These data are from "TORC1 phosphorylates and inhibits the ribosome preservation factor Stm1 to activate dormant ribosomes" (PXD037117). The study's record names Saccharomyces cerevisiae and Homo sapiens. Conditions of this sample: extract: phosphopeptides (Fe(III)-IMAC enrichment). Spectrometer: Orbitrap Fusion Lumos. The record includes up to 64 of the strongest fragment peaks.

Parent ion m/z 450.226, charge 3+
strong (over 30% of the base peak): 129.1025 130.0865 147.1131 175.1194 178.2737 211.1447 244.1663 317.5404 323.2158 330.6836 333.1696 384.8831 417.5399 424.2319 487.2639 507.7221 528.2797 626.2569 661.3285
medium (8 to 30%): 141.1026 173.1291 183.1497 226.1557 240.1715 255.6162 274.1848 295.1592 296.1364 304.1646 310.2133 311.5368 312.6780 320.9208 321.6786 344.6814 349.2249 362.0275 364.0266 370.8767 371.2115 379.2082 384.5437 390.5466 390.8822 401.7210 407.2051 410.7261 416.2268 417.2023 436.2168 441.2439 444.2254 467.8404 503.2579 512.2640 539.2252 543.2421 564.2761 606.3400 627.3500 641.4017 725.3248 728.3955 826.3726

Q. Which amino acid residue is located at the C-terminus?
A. Lysine [K].

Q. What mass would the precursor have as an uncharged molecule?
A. 1347.656 Da, calculated as (m/z − 1.00728) × 3.

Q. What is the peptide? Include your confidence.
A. KSAHVTVSGGT[+79.9663]PK (confidence 0.98)

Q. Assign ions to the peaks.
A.
* 147.1131 = y1+ +K
* 244.1663 = y2+ +P
* 539.2252 = y5+ +GGT[+79.9663]
* 626.2569 = y6+ +S
* 725.3248 = y7+ +V
* 826.3726 = y8+ +T
* 424.2319 = b4+
* 312.6780 = b6++ +VT
* 129.1025 = y1-H2O+
* 130.0865 = y1-NH3+
* 226.1557 = y2-H2O+
* 441.2439 = y5-H3PO4+
* 528.2797 = y6-H3PO4+
* 627.3500 = y7-H3PO4+
* 728.3955 = y8-H3PO4+
* 407.2051 = b4-NH3+
* 606.3400 = b6-H2O+
* 304.1646 = b6-NH3++
* 444.2254 = precursor-H2O+++
* 296.1364 = int(SAH)

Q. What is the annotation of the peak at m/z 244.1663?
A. That peak, m/z 244.1663, is y2+: the last 2 residues (PK), charge 1+.

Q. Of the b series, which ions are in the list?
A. b4 and b6.

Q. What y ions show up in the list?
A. y1, y2, y5, y6, y7 and y8.